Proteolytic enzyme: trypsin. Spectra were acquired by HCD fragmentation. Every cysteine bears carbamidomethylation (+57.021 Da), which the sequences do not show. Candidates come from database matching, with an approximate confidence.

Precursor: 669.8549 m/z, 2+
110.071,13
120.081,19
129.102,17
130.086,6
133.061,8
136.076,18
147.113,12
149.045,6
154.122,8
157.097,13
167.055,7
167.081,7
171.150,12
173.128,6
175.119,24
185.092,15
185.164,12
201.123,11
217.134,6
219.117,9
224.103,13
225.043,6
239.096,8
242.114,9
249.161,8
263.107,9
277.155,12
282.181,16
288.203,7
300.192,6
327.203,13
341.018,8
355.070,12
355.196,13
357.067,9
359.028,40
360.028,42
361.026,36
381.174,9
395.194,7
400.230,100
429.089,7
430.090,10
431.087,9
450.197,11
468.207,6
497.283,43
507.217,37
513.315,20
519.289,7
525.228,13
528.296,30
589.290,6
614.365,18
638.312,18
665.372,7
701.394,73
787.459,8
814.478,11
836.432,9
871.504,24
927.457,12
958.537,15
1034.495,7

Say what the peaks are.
[(175.119, "y_1 +R"), (400.230, "y_3 +PQ"), (513.315, "y_4 +L"), (614.365, "y_5 +T"), (701.394, "y_6 +S"), (814.478, "y_7 +L"), (871.504, "y_8 +G"), (958.537, "y_9 +S"), (528.296, "y_10^2+ +P"), (381.174, "b_4"), (468.207, "b_5 +S"), (525.228, "b_6 +G"), (638.312, "b_7 +L"), (519.289, "y_10-H2O^2+"), (450.197, "b_5-H2O"), (507.217, "b_6-H2O"), (185.092, "a_2"), (173.128, "int(LS-CO)"), (201.123, "int(LS)"), (224.103, "int(PSG-H2O)"), (242.114, "int(PSG)"), (355.196, "int(PSGL)")]

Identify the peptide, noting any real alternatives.
[-17.0265]-QTAPSGLSTLPQR [99%]